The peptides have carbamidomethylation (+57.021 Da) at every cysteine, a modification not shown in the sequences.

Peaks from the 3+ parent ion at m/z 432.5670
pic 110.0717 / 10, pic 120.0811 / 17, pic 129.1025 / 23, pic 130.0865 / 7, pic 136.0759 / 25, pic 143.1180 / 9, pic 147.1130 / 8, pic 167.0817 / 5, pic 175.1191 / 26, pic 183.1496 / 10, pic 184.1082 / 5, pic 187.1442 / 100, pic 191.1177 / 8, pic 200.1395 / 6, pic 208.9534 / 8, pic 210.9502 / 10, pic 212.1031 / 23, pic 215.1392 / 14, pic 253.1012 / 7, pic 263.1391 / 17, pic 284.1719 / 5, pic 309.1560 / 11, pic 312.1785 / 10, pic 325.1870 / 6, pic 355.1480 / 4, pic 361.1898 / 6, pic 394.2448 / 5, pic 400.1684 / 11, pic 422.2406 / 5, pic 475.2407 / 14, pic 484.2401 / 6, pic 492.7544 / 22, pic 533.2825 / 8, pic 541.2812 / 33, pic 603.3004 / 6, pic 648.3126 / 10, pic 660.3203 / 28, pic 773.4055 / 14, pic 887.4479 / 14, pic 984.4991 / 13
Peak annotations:
  110.0717 Imm-H
  136.0759 Imm-Y
  175.1191 y1
  184.1082 internal PN-CO
  187.1442 a2
  212.1031 internal PN
  215.1392 b2
  309.1560 internal PPN
  312.1785 y2
  325.1870 internal PNL
  361.1898 y9+++
  422.2406 internal LPPN
  475.2407 y3
  484.2401 y8-NH3++
  492.7544 y8++
  541.2812 y9++
  603.3004 y4
  660.3203 y5
  773.4055 y6
  887.4479 y7
First choice: TLPPNLGQYHR
Estimated probability: 0.99
PTMs: none
Molecular formula: C58H90N18O16
Bonds covered: 9 of 10
Protein's organism: Homo sapiens
Neutral mass: 1294.679 Da
Stretches of unproven order: T1-L2

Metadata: Origin (species): Homo sapiens. Peptide fragmentation: HCD.